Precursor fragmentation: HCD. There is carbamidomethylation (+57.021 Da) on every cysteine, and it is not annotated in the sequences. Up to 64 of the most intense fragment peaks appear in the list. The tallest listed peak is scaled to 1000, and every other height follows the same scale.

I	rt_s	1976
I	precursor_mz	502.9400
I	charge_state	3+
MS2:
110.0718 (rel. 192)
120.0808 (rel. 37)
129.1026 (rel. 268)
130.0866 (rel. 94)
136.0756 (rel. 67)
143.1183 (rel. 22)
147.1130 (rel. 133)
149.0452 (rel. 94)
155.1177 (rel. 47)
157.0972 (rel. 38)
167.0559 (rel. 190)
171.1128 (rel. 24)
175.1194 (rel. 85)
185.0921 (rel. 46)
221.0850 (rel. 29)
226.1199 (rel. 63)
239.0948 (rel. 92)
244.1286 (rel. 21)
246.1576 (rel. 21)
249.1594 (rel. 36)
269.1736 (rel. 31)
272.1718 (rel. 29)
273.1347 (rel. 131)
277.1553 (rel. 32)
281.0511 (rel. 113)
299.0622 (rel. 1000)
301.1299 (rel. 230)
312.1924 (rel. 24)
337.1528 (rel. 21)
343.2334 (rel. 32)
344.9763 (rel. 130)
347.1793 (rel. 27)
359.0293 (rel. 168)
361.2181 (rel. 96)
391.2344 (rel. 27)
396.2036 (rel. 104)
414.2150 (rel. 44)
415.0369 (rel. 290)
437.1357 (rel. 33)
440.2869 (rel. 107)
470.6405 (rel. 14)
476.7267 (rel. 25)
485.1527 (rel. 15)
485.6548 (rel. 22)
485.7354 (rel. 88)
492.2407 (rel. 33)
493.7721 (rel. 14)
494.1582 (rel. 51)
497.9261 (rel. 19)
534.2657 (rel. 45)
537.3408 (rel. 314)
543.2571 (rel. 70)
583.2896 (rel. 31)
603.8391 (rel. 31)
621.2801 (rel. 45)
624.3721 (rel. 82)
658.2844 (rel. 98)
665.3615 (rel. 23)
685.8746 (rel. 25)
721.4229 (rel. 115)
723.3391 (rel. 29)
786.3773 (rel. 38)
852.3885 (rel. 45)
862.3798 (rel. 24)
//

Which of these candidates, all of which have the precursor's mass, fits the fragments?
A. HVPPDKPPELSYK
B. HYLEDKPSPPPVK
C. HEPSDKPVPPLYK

Answer: B

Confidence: 99%
Labelled peaks: 147.1130 = y(1), 343.2334 = y(3), 440.2869 = y(4), 537.3408 = y(5), 269.1736 = y(5)(2+), 624.3721 = y(6), 721.4229 = y(7), 361.2181 = y(7)(2+), 603.8391 = y(11)(2+), 301.1299 = b(2), 414.2150 = b(3), 543.2571 = b(4), 658.2844 = b(5), 786.3773 = b(6), 485.7354 = b(8)(2+), 534.2657 = b(9)(2+), 129.1026 = y(1)-H2O, 130.0866 = y(1)-NH3, 396.2036 = b(3)-H2O, 476.7267 = b(8)-H2O(2+), 273.1347 = a(2), 391.2344 = int PPPV, 110.0718 = immonium H, 136.0756 = immonium Y